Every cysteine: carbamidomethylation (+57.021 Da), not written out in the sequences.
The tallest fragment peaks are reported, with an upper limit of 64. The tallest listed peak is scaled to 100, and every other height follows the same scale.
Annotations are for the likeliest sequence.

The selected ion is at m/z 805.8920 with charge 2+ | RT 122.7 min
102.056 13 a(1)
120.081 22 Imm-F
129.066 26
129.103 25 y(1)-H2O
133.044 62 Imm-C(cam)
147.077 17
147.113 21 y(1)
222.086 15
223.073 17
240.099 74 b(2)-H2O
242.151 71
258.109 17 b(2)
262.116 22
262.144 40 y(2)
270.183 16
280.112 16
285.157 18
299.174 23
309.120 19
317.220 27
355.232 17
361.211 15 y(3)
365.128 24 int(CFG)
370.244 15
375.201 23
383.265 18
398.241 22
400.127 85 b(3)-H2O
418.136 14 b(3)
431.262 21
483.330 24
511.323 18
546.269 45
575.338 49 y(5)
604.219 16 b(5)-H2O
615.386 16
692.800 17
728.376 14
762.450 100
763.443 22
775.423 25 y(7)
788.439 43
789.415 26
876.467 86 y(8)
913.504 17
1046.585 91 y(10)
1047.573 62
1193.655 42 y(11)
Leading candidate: EQCFGLTAETLVDK
Certainty: 99%
Modified residues: only the fixed ones
Formula: C69H111N17O25S
Calculated mass: 1609.7658 Da
Precursor error: +2.3 ppm
Explained intensity: 47%
Cleavages seen: 9 of 13
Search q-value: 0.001

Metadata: Peptides were produced with trypsin as the protease. Recorded on Q Exactive.